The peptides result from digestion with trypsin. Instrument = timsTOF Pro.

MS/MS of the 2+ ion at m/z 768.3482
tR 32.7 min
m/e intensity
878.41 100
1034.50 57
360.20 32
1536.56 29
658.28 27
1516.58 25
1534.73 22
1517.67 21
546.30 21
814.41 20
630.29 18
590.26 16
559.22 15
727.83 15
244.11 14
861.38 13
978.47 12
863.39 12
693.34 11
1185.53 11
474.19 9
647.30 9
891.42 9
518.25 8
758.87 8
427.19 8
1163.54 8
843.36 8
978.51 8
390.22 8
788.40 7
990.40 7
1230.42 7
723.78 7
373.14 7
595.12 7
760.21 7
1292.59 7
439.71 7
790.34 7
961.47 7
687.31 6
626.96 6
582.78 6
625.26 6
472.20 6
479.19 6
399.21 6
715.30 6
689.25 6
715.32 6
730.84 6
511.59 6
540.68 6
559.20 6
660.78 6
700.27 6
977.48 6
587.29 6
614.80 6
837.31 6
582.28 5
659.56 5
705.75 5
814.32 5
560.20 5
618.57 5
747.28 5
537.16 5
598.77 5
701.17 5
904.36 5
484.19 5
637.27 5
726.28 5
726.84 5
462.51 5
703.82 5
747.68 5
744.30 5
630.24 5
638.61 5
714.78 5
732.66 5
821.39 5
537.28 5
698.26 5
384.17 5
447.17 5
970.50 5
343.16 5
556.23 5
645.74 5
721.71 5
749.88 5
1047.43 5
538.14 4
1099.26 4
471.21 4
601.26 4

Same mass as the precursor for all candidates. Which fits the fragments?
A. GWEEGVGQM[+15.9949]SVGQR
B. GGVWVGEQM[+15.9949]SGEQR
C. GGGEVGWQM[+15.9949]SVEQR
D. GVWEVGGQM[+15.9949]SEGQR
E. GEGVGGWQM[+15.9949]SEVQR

A, GWEEGVGQM[+15.9949]SVGQR. Tally of matched b and y ions: 18 for A, 0 for B, 0 for C, 1 for D and 2 for E.

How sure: 0.99
Annotation: 244.11 b_2; 343.16 int EGVG; 360.20 y_3; 373.14 b_3; 439.71 y_8 2+; 484.19 b_4-H2O; 546.30 y_5; 559.22 b_5; 582.28 y_11 2+; 630.29 a_6; 658.28 b_6; 687.31 a_7; 693.34 y_6; 715.30 b_7; 730.84 y_13-H2O 2+; 814.41 y_8-CH4SO; 821.39 y_7; 843.36 b_8; 861.38 y_8-NH3; 878.41 y_8; 977.48 y_9; 990.40 b_9; 1034.50 y_10; 1163.54 y_11; 1292.59 y_12